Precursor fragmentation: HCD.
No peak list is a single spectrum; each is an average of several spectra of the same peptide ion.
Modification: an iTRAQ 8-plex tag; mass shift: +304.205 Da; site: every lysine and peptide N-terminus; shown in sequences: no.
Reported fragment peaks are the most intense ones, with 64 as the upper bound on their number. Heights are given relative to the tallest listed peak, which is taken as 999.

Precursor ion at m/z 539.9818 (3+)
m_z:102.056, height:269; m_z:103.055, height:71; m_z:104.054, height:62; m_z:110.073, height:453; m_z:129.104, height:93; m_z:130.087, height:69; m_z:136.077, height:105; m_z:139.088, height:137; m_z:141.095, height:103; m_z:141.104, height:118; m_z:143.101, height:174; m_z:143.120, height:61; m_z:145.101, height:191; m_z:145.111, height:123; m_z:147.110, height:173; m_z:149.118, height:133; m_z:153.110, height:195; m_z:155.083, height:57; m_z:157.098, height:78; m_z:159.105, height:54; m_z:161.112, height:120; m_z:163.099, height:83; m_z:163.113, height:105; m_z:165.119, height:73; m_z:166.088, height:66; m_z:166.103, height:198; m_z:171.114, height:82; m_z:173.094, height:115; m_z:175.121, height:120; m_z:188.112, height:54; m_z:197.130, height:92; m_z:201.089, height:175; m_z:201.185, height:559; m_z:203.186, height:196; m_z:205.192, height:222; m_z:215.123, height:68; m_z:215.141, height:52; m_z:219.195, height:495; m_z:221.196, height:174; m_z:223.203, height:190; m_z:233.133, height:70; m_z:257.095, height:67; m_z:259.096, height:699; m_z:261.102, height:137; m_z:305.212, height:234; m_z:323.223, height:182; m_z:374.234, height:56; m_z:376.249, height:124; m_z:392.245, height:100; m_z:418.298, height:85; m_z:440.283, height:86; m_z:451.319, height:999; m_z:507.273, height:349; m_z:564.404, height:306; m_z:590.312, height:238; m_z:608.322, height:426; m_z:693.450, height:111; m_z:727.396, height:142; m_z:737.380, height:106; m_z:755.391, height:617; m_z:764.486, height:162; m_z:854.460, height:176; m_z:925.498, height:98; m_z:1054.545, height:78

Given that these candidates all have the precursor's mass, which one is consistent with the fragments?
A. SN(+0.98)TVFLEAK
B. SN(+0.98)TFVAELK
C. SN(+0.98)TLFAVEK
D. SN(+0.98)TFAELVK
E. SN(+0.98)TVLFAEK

Choose B, SN(+0.98)TFVAELK.

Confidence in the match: 99%
Peak labels: y1 451.319 | y2 564.404 | y3 693.450 | y4 764.486 | b1 392.245 | b2 507.273 | b3 608.322 | b4 755.391 | b5 854.460 | b6 925.498 | b7 1054.545 | y4-NH3 2+ 374.234 | b3-H2O 590.312 | b4-H2O 737.380 | a4 727.396 | imm. E 102.056 | tag ion 305.212